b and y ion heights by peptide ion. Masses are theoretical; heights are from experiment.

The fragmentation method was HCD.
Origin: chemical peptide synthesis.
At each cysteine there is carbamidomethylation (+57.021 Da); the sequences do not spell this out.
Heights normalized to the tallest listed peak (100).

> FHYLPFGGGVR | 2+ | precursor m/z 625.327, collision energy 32
175.119 <8> (y(1))
285.135 <99> (b(2))
345.190 <2> (y(7)^2+)
445.252 <3> (y(5))
448.198 <70> (b(3))
551.793 <20> (y(10)^2+)
561.282 <8> (b(4))
592.320 <3> (y(6))
689.373 <100> (y(7))
802.457 <49> (y(8))
965.520 <99> (y(9))

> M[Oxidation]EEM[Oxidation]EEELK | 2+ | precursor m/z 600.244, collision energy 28
147.113 <49> (y(1))
260.197 <61> (y(2))
277.085 <64> (b(2))
389.239 <23> (y(3))
397.684 <2> (y(6)^2+)
406.128 <40> (b(3))
462.205 <8> (y(7)^2+)
518.282 <28> (y(4))
526.726 <6> (y(8)^2+)
553.163 <9> (b(4))
647.325 <37> (y(5))
682.206 <9> (b(5))
794.360 <62> (y(6))
811.248 <11> (b(6))
923.403 <100> (y(7))
940.291 <21> (b(7))
1052.445 <30> (y(8))

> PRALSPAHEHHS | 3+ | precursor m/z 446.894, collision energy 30
106.050 <12> (y(1))
243.109 <51> (y(2))
254.161 <9> (b(2))
263.161 <13> (b(5)^2+)
311.687 <39> (b(6)^2+)
323.638 <42> (y(5)^2+)
325.198 <3> (b(3))
347.206 <8> (b(7)^2+)
359.157 <4> (y(6)^2+)
380.168 <22> (y(3))
407.683 <12> (y(7)^2+)
415.735 <28> (b(8)^2+)
438.282 <9> (b(4))
451.199 <4> (y(8)^2+)
480.257 <52> (b(9)^2+)
509.210 <27> (y(4))
525.314 <100> (b(5))
548.786 <92> (b(10)^2+)
646.269 <35> (y(5))
693.404 <84> (b(7))
717.306 <14> (y(6))
814.359 <4> (y(7))
830.463 <7> (b(8))
959.506 <32> (b(9))

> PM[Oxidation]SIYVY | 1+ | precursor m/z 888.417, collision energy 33
245.095 <100> (b(2))
281.150 <5> (y(2))
332.127 <97> (b(3))
445.212 <70> (b(4))
608.275 <29> (b(5))
707.343 <8> (b(6))

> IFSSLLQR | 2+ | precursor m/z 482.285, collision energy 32
175.119 <9> (y(1))
261.160 <11> (b(2))
303.178 <3> (y(2))
348.192 <1> (b(3))
416.262 <8> (y(3))
529.346 <7> (y(4))
616.378 <15> (y(5))
703.410 <100> (y(6))
850.478 <39> (y(7))

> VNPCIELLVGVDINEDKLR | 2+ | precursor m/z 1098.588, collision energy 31
175.119 <9> (y(1))
214.119 <11> (b(2))
288.203 <4> (y(2))
311.171 <2> (b(3))
416.298 <20> (y(3))
471.202 <7> (b(4))
531.325 <6> (y(4))
584.286 <6> (b(5))
629.344 <2> (y(11)^2+)
660.367 <3> (y(5))
713.329 <9> (b(6))
774.410 <7> (y(6))
806.949 <1> (y(14)^2+)
826.413 <12> (b(7))
863.491 <1> (y(15)^2+)
887.495 <23> (y(7))
939.497 <12> (b(8))
992.033 <27> (y(17)^2+)
1002.521 <21> (y(8))
1038.565 <4> (b(9))
1049.054 <2> (y(18)^2+)
1095.587 <1> (b(10))
1101.590 <13> (y(9))
1158.611 <100> (y(10))
1194.655 <1> (b(11))
1257.680 <56> (y(11))
1370.764 <34> (y(12))
1483.848 <14> (y(13))
1612.891 <20> (y(14))
1725.974 <6> (y(15))
1886.005 <2> (y(16))
1983.058 <2> (y(17))

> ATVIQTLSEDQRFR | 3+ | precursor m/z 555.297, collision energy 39
173.092 <26> (b(2))
175.119 <87> (y(1))
303.677 <100> (y(4)^2+)
322.187 <12> (y(2))
361.191 <27> (y(5)^2+)
469.228 <12> (y(7)^2+)
478.288 <3> (y(3))
525.770 <10> (y(8)^2+)
576.294 <29> (y(9)^2+)
606.347 <43> (y(4))
640.323 <26> (y(10)^2+)
696.865 <27> (y(11)^2+)
721.374 <11> (y(5))
746.399 <13> (y(12)^2+)
937.449 <5> (y(7))

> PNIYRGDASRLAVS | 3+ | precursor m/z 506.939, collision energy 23
106.050 <17> (y(1))
212.103 <33> (b(2))
597.815 <50> (y(11)^2+)
654.357 <67> (y(12)^2+)
707.383 <33> (b(13)^2+)
711.378 <100> (y(13)^2+)